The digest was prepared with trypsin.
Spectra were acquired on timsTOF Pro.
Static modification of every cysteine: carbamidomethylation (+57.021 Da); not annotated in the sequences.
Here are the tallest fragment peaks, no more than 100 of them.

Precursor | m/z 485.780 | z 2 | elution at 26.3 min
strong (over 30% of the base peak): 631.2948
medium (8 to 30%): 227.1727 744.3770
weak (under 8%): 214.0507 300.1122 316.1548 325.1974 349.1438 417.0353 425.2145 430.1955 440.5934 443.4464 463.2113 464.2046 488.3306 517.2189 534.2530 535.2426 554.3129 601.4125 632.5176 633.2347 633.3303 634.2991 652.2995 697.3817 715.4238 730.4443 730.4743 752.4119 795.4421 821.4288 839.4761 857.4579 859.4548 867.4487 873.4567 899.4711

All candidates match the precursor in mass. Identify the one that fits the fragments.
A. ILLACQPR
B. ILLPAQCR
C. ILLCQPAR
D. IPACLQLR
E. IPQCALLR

B. Matched b and y ions: 5 for A, 7 for B, 5 for C, 1 for D and 1 for E.

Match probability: 99%
Fragment ions:
| m/z | ion |
|---|---|
| 463.21 | y3 +QCR |
| 534.25 | y4 +A |
| 631.29 | y5 +P |
| 316.15 | y5^2+ |
| 744.38 | y6 +L |
| 857.46 | y7 +L |
| 227.17 | b2 +IL |
| 517.22 | y4-NH3 |